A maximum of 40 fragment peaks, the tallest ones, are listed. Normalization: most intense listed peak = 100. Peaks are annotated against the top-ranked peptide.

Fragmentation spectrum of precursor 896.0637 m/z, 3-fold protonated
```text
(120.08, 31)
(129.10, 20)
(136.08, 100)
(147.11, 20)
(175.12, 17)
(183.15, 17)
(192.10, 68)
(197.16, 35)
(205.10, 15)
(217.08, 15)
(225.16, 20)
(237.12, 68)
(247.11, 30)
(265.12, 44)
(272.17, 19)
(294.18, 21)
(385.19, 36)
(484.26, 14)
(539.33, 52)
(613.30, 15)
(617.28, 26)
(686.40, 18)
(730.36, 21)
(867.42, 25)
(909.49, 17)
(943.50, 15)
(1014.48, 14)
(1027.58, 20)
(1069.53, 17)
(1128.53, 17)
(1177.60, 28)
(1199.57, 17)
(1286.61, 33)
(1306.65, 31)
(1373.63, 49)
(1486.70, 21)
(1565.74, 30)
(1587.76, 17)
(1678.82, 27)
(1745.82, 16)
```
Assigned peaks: imm Y (136.08), a2 (237.12), y11 (1373.63), b2 (265.12), y10 (1286.61), imm F (120.08), b2-H2O (247.11), y4 (617.28), y6 (867.42), y5 (730.36), y2 (294.18), y12 (1486.70), y1 (147.11), y1-H2O (129.10), y13 (1587.76), y9 (1199.57), y8 (1128.53), y15 (1745.82), internal SE (217.08), y7 (1014.48)
Likeliest peptide: YTMDDSEVSATLSSANFHLC(+57.02)YFK, near certain
Precursor error: -1.3 ppm
Intensity explained: 54%
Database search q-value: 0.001
Protein's organism: Spodoptera frugiperda
Order not shown by the fragments: Y1-T2, M3-V8, S9-A10, C20-Y21

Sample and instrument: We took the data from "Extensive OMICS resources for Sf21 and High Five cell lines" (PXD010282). Organisms in this study: Spodoptera frugiperda and Trichoplusia ni. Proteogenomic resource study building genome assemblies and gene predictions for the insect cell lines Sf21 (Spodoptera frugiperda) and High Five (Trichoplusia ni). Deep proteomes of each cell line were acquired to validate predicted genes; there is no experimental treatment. The sample: strain: Sf21; material: cells; extract: tryptic peptides, high pH reversed-phase prefractionated; method: MaxQuant Andromeda peak list, HCD FTMS. enzyme=trypsin. Charge deconvolution was applied to those fragments whose charge was readable.